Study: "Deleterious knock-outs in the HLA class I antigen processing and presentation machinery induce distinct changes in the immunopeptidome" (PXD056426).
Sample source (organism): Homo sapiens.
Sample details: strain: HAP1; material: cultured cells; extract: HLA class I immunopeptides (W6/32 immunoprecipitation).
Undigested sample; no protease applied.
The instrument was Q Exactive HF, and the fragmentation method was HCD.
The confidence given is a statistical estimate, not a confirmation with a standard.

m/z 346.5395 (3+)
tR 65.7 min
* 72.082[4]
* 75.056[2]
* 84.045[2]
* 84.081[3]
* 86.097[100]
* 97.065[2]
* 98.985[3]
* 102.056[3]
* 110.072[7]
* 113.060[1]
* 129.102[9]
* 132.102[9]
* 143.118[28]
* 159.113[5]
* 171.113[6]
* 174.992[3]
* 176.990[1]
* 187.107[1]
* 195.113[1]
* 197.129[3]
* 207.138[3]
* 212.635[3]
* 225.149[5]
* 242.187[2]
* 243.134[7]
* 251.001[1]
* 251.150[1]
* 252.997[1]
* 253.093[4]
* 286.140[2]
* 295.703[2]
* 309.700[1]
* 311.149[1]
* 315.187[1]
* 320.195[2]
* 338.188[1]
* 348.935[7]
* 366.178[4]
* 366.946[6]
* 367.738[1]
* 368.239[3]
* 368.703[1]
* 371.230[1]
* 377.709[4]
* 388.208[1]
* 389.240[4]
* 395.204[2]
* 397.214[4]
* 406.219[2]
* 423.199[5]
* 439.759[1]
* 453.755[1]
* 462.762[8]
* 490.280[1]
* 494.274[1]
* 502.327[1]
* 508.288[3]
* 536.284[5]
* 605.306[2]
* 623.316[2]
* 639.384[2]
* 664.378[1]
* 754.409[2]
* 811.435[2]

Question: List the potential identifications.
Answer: IGIDHIKEL, 0.99

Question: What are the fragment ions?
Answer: 132.102 [y1 +L], 389.240 [y3 +KE], 502.327 [y4 +I], 639.384 [y5 +H], 320.195 [y5²⁺], 754.409 [y6 +D], 377.709 [y6²⁺], 462.762 [y8²⁺ +GI], 171.113 [b2 +IG], 536.284 [b5 +IDH], 453.755 [b8²⁺ +IKE], 243.134 [y2-H2O], 371.230 [y3-H2O], 368.703 [y6-H2O²⁺], 143.118 [a2], 508.288 [a5], 242.187 [IK internal], 251.150 [HI internal], 253.093 [DH internal], 286.140 [GID internal], 366.178 [IDH internal], 423.199 [GIDH internal], 494.274 [DHIK internal], 84.045 [immonium E-H2O], 84.081 [immonium K-NH3], 86.097 [immonium L/I], 102.056 [immonium E], 110.072 [immonium H]

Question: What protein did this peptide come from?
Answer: Protein-L-isoaspartate(D-aspartate) O-methyltransferase (PCMT1, P22061), residues 107 to 115.

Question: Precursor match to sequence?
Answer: The calculated m/z comes out at 346.5378, for an error of +4.8 ppm.